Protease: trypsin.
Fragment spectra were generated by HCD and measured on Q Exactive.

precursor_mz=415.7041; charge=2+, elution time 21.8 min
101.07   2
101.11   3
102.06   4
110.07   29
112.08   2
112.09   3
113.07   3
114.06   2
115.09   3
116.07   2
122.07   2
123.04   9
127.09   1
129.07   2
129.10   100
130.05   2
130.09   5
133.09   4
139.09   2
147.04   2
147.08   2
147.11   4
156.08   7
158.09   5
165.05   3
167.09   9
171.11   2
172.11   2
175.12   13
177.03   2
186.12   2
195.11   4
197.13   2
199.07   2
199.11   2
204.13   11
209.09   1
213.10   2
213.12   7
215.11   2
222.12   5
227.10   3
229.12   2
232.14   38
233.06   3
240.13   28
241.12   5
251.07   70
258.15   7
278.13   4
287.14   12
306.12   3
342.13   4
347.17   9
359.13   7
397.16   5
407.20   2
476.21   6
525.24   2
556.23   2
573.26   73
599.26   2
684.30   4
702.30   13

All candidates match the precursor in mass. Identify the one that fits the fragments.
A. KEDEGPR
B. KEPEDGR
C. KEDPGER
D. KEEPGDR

It is B, KEPEDGR.

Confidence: 99%
Peak labels: 573.26 (y5); 232.14 (y2); 240.13 (b2-H2O); 175.12 (y1); 702.30 (y6); 287.14 (y5²⁺); 347.17 (y3); 258.15 (b2); 476.21 (y4); 241.12 (b2-NH3); 158.09 (y1-NH3); 102.06 (imm E); 684.30 (y6-H2O); 342.13 (int PED); 112.09 (imm R-NH3); 101.11 (a1); 556.23 (y5-NH3); 599.26 (b5); 215.11 (y2-NH3)